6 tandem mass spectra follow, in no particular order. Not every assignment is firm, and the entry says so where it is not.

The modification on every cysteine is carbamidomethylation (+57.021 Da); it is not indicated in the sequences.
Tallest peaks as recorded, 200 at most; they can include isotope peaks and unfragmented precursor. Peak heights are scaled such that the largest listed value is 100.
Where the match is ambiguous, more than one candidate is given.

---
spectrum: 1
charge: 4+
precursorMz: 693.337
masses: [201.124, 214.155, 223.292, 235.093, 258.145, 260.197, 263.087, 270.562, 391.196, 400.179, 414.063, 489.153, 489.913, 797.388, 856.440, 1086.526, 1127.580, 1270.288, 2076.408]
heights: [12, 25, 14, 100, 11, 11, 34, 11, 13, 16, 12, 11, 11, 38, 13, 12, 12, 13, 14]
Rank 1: MMVTFKDFNEFVDLQKYMNLEK
Estimated confidence: toss-up
Peak identities: 201.12 -> int(VT), 235.09 -> a2, 258.15 -> y2-H2O, 263.09 -> b2, 391.20 -> int(FKD), 797.39 -> y6

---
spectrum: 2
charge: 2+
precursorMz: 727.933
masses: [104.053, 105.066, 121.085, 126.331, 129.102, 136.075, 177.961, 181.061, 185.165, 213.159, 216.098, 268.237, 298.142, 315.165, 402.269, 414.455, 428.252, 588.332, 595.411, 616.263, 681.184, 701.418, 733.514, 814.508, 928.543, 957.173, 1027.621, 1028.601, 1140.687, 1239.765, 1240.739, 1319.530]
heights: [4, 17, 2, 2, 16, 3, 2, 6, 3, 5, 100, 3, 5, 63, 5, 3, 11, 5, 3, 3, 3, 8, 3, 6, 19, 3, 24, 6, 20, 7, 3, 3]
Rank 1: SQVIVNLIADALAK
Estimated confidence: near certain
Peak identities: 129.10 -> y1-H2O, 185.17 -> int(VI-CO), 213.16 -> int(VI), 216.10 -> b2, 298.14 -> b3-NH3, 315.17 -> b3, 402.27 -> y4, 428.25 -> b4, 588.33 -> y6, 701.42 -> y7, 814.51 -> y8, 928.54 -> y9, 1027.62 -> y10, 1140.69 -> y11, 1239.77 -> y12

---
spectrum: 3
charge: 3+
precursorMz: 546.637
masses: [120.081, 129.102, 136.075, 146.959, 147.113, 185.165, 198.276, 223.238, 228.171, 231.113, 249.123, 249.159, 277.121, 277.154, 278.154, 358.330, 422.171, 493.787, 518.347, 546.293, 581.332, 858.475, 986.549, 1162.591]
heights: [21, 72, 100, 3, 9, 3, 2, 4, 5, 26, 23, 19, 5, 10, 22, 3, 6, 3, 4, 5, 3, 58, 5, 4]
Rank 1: EFYLVKPQIIEMK
Estimated confidence: very likely
Peak identities: 120.08 -> immonium F, 129.10 -> y1-H2O, 136.08 -> immonium Y, 147.11 -> y1, 228.17 -> int(VK), 249.12 -> a2, 249.16 -> int(YL-CO), 277.12 -> b2, 277.15 -> int(YL), 278.15 -> y2, 422.17 -> b3-H2O, 493.79 -> y8^2, 581.33 -> int(PQIIE), 858.48 -> y7

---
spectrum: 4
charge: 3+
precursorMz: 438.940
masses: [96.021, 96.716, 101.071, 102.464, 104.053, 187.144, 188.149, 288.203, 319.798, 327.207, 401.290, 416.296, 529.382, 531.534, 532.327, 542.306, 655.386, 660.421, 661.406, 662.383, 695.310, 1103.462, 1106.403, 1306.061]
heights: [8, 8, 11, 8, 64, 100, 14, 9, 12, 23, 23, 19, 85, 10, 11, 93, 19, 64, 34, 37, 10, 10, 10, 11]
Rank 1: VRASQLMLIRK
Estimated confidence: very likely
Peak identities: 101.07 -> immonium Q, 104.05 -> immonium M, 416.30 -> y3, 529.38 -> y4, 542.31 -> b5, 655.39 -> b6, 660.42 -> y5

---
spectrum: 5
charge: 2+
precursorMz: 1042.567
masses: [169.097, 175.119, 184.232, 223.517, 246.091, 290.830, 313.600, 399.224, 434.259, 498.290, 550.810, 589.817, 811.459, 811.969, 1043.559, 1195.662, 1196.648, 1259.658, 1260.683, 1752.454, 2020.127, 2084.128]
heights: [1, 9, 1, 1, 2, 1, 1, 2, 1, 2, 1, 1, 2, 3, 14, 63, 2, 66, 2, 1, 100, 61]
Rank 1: GIIDVVIDPM(+15.99)ETRPMIIR
Estimated confidence: long shot
Alternatives: GIIDVVIDPMETRPM(+15.99)IIR (long shot)
The doubt is over which residue is modified.
Peak identities (top candidate): 175.12 -> y1, 399.22 -> b4, 498.29 -> b5, 1195.66 -> y10-CH4SO, 1259.66 -> y10, 2084.13 -> precursor

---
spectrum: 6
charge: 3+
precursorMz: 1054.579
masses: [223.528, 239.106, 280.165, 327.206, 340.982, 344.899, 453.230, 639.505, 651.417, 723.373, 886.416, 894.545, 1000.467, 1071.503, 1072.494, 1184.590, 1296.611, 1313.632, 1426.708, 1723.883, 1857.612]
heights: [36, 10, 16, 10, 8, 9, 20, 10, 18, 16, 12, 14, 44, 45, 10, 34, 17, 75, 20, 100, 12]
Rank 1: NVISINKGPLALAFPSLIELANYNGVMFR
Estimated confidence: very likely
Peak identities: 327.21 -> b3, 453.23 -> y3, 723.37 -> y6, 886.42 -> y7, 1000.47 -> y8, 1071.50 -> y9, 1184.59 -> y10, 1296.61 -> y11-NH3, 1313.63 -> y11, 1426.71 -> y12, 1723.88 -> y15

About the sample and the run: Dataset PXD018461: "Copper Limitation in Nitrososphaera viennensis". Sample origin: Nitrososphaera viennensis EN76. Proteolysis: trypsin. The instrument in this experiment was Q Exactive Plus. Fragments with a clear isotope pattern were recalculated as singly charged ions.